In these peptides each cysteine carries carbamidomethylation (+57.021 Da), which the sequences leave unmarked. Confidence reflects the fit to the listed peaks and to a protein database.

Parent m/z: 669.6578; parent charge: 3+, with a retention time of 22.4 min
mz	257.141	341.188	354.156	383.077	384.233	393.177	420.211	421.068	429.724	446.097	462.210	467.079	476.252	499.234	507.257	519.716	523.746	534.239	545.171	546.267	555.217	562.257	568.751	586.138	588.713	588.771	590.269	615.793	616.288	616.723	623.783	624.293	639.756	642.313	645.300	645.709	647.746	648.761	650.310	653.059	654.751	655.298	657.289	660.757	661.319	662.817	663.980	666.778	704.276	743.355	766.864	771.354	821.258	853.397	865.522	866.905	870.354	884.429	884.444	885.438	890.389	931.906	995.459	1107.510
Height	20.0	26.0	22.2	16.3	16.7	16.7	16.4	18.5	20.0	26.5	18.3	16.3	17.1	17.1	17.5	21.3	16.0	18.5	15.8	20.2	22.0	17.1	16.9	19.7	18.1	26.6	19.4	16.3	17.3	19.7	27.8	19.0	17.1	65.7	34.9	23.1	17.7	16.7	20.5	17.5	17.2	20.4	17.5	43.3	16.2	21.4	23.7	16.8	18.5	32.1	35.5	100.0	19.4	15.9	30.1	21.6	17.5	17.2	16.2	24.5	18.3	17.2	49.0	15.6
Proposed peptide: RNLEEEIQNYKDEAQK (almost certain)
Mods: none
Formula: C84H135N25O32
Theoretical neutral mass: 2005.9705 Da
Mass error: -9.4 ppm
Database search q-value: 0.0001
Observed mass: 2005.952 Da
Order taken from the database: R1-L3, N9-Y10, E13-A14, Q15-K16
Ion assignments:
- b6, 771.35
- b5, 642.31
- y8, 995.46
- b12²⁺, 766.86
- b10²⁺, 645.30
- p-NH3³⁺, 663.98
- b14²⁺, 866.91
- b4²⁺, 257.14
- y5, 590.27
- b5-H2O, 624.29
- y9²⁺, 562.26
- b3, 384.23
- b7, 884.44

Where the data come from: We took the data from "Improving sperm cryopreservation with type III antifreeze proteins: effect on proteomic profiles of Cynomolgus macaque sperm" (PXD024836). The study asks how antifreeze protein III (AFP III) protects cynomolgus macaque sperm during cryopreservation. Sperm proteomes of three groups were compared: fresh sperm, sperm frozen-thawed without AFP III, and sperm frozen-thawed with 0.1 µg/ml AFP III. Recorded for this sample: organism: Macaca fascicularis; material: sperm. Enzyme: trypsin. Measured on timsTOF Pro.